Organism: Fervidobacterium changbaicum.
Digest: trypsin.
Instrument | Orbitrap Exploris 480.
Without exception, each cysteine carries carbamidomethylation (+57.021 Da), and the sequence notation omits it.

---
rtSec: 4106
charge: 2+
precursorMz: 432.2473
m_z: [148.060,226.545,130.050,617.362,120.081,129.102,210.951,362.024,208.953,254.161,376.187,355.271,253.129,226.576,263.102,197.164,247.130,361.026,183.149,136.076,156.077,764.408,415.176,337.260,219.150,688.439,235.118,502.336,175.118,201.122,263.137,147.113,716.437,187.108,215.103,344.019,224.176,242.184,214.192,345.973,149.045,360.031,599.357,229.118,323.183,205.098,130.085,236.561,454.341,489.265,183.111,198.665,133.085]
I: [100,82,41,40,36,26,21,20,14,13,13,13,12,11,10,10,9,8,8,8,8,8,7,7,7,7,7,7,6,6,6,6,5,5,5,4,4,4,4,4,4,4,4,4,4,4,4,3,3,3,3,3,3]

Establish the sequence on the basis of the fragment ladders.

The precursor is at m/z 432.2473, its charge is 2+, and its neutral mass is 862.480 Da.

b series, N-terminal residue first, counted from a proton (1.007):
b2 242.184: +241.177 = a gap that could be K + L/I
b3 355.271: +113.087 = L/I
b4 502.336: +147.065 = F
b5 617.362: +115.026 = D
b6 716.437: +99.075 = V
Whole peptide (MH+, less water) minus the last b ion: 129.04 = E

These singly charged ions give only part of the sequence: [gap 241.177]LFDVE. L = Leu or Ile.

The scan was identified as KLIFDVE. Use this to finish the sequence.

241.177 = KL (calculated 241.179)
Calculated mass 862.480 Da; observed 862.480 Da.

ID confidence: fairly confident, 95%
Ion assignments: 148.06: y1 | 247.13: y2 | 242.18: b2 | 355.27: b3 | 502.34: b4 | 617.36: b5 | 716.44: b6 | 130.05: y1-H2O | 229.12: y2-H2O | 224.18: b2-H2O | 337.26: b3-H2O | 599.36: b5-H2O | 214.19: a2 | 688.44: a6 | 187.11: int(DV-CO) | 215.10: int(DV) | 263.10: int(FD) | 376.19: int(IFD) | 120.08: F immonium